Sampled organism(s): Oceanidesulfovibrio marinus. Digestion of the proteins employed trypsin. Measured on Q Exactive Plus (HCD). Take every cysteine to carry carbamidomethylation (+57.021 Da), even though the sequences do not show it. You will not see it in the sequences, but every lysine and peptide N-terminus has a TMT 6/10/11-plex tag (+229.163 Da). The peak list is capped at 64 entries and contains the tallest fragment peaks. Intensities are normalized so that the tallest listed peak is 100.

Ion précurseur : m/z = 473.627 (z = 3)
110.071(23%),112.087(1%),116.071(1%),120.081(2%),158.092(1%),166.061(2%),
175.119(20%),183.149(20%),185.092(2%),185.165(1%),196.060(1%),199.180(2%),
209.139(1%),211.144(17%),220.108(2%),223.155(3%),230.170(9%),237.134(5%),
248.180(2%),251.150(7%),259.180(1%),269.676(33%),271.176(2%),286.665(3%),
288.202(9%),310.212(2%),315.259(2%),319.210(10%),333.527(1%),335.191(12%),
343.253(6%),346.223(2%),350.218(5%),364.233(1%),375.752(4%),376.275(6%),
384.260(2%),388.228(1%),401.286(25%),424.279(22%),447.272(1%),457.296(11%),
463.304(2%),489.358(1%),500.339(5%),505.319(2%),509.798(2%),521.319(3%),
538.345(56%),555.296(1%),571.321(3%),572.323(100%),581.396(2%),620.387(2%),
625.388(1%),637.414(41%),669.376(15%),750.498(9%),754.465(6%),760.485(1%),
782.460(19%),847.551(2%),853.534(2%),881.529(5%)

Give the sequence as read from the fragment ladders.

Given a precursor m/z of 473.627 and a charge of 3+, the neutral mass equals 1417.859 Da.

Beginning at water plus a proton (19.018), read the y ions from the C-terminus:
y1 175.119: +156.101 = R
y2 288.202: +113.083 = L/I
y3 401.286: +113.084 = L/I
y4 538.345: +137.059 = H
y5 637.414: +99.069 = V
y6 750.498: +113.084 = L/I
y7 847.551: +97.053 = P
The gap from the last y ion to the whole peptide (MH+) is 571.32, which corresponds to an open gap

Starting from a proton (1.007), the b series reads from the N-terminus:
b1 343.253: +342.246 = L/I with the terminal +229.16
b2 457.296: +114.043 = N
b3 572.323: +115.027 = D
b4 669.376: +97.053 = P
b5 782.460: +113.084 = L/I
b6 881.529: +99.069 = V

Assigned peptide LNDPLVHLLR, theoretical mass 1417.861 Da. The steps do not tell L from I, so the letters chosen there are not shown by the ladders.

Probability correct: 99%
Ion assignments: 572.323 (b3) | 538.345 (y4) | 637.414 (y5) | 269.676 (y4++) | 401.286 (y3) | 110.071 (H immonium) | 424.279 (y7++) | 183.149 (int PL-CO) | 175.119 (y1) | 782.460 (b5) | 211.144 (int PL) | 669.376 (b4) | 457.296 (b2) | 319.210 (y5++) | 288.202 (y2) | 230.170 (tag ion) | 750.498 (y6) | 251.150 (int HL) | 343.253 (b1) | 754.465 (a5) | 881.529 (b6) | 237.134 (int VH) | 350.218 (int LVH) | 375.752 (y6++) | 521.319 (y4-NH3) | 223.155 (int HL-CO) | 847.551 (y7) | 310.212 (int PLV) | 315.259 (a1) | 853.534 (a6) | 271.176 (y2-NH3) | 509.798 (b7++) | 620.387 (y5-NH3) | 384.260 (y3-NH3) | 463.304 (int LVHL) | 158.092 (y1-NH3) | 555.296 (b3-NH3) | 112.087 (R-NH3 immonium) | 447.272 (int PLVH) | 209.139 (int VH-CO) | 364.233 (int HLL)